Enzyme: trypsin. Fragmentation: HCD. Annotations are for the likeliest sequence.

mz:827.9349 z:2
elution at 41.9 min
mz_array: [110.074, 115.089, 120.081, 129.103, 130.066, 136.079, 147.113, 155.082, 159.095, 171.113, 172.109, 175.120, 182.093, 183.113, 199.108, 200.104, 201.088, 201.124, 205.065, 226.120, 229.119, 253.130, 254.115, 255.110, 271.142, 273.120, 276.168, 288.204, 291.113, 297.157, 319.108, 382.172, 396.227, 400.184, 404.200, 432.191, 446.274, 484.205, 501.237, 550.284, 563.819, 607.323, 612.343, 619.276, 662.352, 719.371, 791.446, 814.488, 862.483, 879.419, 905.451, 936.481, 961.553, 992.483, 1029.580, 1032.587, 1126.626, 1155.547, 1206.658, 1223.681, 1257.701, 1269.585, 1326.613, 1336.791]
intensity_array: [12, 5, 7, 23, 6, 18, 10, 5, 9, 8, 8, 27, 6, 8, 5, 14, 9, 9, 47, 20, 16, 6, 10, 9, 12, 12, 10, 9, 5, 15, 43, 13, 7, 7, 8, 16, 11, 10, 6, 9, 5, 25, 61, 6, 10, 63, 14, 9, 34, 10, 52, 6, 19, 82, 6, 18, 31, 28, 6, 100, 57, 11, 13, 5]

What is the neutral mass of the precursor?
1653.855 Da. Working: subtract the proton mass 1.00728 from the m/z, then multiply by 2.

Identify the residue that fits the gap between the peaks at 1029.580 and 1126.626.
A residue mass of 97.053, that of proline (P), matches the observed gap of 97.046.

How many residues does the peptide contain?
It has 15 residues.

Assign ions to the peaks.
175.120 y1 +R; 288.204 y2 +I; 814.488 y7; 1029.580 y9 +SQ; 1126.626 y10 +P; 563.819 y10 2+; 1223.681 y11 +P; 612.343 y11 2+; 205.065 b2 +M(ox)G; 319.108 b3 +N; 432.191 b4 +L; 1206.658 y11-NH3; 255.110 b3-CH4SO; 291.113 a3; 404.200 a4; 273.120 int SQG

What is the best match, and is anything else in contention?
M(ox)GNLPPSQGVQLEIR - secure, 99%

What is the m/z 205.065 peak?
Identity of m/z 205.065: b2 - the first 2 residues (MG), charge 1+.